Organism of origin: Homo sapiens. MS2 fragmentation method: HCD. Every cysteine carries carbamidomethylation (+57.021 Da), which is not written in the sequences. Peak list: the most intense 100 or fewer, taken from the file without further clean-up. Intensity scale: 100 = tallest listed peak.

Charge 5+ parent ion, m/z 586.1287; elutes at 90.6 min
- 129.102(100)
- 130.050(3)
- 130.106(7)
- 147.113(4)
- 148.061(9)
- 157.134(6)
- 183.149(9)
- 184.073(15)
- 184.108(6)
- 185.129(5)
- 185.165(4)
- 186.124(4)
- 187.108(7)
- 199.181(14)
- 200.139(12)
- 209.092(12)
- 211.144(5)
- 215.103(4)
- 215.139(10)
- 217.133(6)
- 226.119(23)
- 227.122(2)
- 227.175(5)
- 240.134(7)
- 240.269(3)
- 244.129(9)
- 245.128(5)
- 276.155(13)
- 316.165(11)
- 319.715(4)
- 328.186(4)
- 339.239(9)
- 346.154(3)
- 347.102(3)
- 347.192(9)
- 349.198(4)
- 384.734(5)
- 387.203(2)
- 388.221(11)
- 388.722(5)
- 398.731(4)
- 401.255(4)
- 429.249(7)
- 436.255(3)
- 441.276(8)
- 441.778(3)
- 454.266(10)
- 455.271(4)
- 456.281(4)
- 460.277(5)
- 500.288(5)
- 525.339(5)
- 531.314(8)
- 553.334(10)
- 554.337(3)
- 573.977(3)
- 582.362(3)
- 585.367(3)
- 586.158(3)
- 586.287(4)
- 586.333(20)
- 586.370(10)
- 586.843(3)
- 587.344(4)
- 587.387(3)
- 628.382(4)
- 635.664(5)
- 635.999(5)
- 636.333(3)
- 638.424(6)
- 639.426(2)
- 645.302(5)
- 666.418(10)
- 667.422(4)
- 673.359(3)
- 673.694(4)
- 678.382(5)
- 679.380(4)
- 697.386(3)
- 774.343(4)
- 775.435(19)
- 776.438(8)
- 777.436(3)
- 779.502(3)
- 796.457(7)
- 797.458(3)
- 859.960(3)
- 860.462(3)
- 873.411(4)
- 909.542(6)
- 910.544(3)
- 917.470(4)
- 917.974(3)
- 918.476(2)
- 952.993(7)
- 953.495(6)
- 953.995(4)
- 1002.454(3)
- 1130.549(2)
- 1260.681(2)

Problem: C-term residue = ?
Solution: Glutamate, symbol E.

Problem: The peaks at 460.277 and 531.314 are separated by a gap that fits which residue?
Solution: Observed 71.037, residue mass 71.037, matched to alanine (A).

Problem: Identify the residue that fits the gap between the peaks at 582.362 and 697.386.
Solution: The step is 115.024; aspartate (D) has residue mass 115.027 and matches it.

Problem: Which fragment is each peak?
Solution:
* 148.061 = y1 +E
* 276.155 = y2 +K
* 347.192 = y3 +A
* 460.277 = y4 +I
* 531.314 = y5 +A
* 678.382 = y6 +F
* 775.435 = y7 +P
* 388.221 = y7^2
* 1260.681 = y11
* 859.960 = y15^2
* 917.470 = y16^2 +D
* 952.993 = y17^2 +A
* 635.664 = y17^3
* 673.359 = y18^3 +I
* 244.129 = b2 +DK
* 454.266 = b4 +PL
* 582.362 = b5 +K
* 697.386 = b6 +D
* 349.198 = b6^2
* 796.457 = b7 +V
* 398.731 = b7^2
* 909.542 = b8 +I
* 130.050 = y1-H2O
* 226.119 = b2-H2O
* 436.255 = b4-H2O
* 316.165 = int PFA
* 328.186 = int DVI
* 339.239 = int KPL
* 346.154 = int CGK
* 347.102 = int ADC
* 429.249 = int PFAI
* 456.281 = int LKDV
* 500.288 = int PFAIA
* 553.334 = int PLKDV
* 628.382 = int PFAIAK
* 666.418 = int PLKDVI
* 227.122 = b2-H2O isotope
* 388.722 = y7^2 isotope
* 455.271 = b4 isotope
* 554.337 = int PLKDV isotope
* 635.999 = y17^3 isotope
* 636.333 = y17^3 2nd isotope
* 667.422 = int PLKDVI isotope
* 673.694 = y18^3 isotope
* 679.380 = y6 isotope
* 776.438 = y7 isotope
* 777.436 = y7 2nd isotope
* 797.458 = b7 isotope
* 860.462 = y15^2 isotope
* 910.544 = b8 isotope
* 917.974 = y16^2 isotope
* 918.476 = y16^2 2nd isotope
* 953.495 = y17^2 isotope
* 953.995 = y17^2 2nd isotope

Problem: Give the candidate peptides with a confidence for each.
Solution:
- DKPLKDVIIADCGKIEVEKPFAIAKE | confident

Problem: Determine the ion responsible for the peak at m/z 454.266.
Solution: The annotation at m/z 454.266 is b4, which stands for the first 4 residues (DKPL), charge 1+.

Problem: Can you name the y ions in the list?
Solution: y1, y2, y3, y4, y5, y6, y7, y11, y15, y16, y17 and y18.

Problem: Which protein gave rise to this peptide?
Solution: Peptidyl-prolyl cis-trans isomerase B (PPIB, P23284), residues 191 to 216.